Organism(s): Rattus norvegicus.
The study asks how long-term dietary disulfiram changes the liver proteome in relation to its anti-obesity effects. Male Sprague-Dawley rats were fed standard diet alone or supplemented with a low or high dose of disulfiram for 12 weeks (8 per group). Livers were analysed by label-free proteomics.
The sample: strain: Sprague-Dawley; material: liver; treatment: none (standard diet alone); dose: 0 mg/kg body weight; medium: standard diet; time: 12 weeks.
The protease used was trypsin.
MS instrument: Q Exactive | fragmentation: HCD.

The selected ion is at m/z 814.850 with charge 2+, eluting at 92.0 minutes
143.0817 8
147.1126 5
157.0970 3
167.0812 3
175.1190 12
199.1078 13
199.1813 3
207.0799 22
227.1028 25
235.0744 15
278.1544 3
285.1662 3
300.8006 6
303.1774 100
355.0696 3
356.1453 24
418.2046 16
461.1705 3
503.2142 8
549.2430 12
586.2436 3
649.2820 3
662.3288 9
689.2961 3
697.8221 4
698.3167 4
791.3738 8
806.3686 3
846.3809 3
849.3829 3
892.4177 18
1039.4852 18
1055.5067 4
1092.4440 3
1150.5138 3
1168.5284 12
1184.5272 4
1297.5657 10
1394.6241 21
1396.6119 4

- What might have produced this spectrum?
  M[Oxidation]SPEEFTEIMN[Deamidated]QR
Confidence: high
Alternative assignments: none found

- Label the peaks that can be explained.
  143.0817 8 ?
147.1126 5 ?
157.0970 3 ?
167.0812 3 ?
175.1190 12 y1
199.1078 13 internal PE-CO
199.1813 3 ?
207.0799 22 a2
227.1028 25 internal PE
235.0744 15 b2
278.1544 3 ?
285.1662 3 y2-H2O
300.8006 6 ?
303.1774 100 y2
355.0696 3 ?
356.1453 24 internal PEE
418.2046 16 y3
461.1705 3 b4
503.2142 8 internal PEEF
549.2430 12 y4
586.2436 3 ?
649.2820 3 ?
662.3288 9 y5
689.2961 3 y11-NH3++
697.8221 4 y11++
698.3167 4 ?
791.3738 8 y6
806.3686 3 ?
846.3809 3 ?
849.3829 3 ?
892.4177 18 y7
1039.4852 18 y8
1055.5067 4 ?
1092.4440 3 ?
1150.5138 3 y9-H2O
1168.5284 12 y9
1184.5272 4 ?
1297.5657 10 y10
1394.6241 21 y11
1396.6119 4 ?

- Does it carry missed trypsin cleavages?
  Zero.

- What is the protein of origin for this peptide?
  Hydroxymethylglutaryl-CoA synthase, mitochondrial (Hmgcs2, P22791), residues 455 to 467.

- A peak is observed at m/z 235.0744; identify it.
  m/z 235.0744 is due to b2, that is, the first 2 residues (MS), charge 1+.

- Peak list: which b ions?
  b2 and b4.